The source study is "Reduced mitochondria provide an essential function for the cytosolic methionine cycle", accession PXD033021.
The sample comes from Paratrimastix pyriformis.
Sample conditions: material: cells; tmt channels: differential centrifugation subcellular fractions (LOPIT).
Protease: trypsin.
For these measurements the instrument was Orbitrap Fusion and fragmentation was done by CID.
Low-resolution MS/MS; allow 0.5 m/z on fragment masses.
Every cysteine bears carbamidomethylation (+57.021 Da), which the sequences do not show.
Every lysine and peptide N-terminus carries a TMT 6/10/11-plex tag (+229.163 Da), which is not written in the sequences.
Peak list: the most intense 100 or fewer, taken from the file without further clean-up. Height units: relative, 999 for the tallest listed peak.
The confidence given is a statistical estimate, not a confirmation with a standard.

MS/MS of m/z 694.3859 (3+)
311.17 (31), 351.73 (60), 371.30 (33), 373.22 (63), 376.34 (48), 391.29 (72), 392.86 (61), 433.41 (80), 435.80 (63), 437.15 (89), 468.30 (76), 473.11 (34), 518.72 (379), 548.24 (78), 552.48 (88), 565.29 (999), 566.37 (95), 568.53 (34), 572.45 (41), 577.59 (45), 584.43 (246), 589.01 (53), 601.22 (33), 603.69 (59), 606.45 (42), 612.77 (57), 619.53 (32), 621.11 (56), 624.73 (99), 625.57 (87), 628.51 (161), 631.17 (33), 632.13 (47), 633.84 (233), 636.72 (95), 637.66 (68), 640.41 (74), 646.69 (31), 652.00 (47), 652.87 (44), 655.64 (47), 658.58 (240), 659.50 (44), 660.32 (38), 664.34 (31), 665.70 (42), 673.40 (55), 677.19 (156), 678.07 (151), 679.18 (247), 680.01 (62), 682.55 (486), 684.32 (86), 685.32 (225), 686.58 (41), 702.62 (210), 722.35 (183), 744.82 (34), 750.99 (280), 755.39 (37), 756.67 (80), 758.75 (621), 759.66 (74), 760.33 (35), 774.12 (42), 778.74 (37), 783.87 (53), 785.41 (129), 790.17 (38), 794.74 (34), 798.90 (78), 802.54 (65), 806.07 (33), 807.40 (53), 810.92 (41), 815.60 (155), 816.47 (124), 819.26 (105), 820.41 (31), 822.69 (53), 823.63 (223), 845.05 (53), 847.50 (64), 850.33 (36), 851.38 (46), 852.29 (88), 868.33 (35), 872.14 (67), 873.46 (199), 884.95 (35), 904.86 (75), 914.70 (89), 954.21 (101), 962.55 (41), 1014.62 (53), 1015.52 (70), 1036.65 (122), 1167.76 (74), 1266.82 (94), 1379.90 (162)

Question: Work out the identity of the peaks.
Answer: y3 (371.30), y4 (468.30), b8++ (518.72), y5 (565.29), y5 isotope (566.37), b4 (572.45), b9++ (584.43), b10++ (633.84), y11++ (640.41), b5 (673.40), y6 (702.62), b12++ (758.75), b6 (802.54), y7 (815.60), b7 (873.46), y8 (914.70), b16++ (954.21), b8 (1036.65), b9 (1167.76), b10 (1266.82), b11 (1379.90)

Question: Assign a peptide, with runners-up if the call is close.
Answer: AASLTEAYMVIHPPPVR, confident, 99%

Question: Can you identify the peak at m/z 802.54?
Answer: It is b6 at m/z 802.54: the first 6 residues (AASLTE), charge 1+.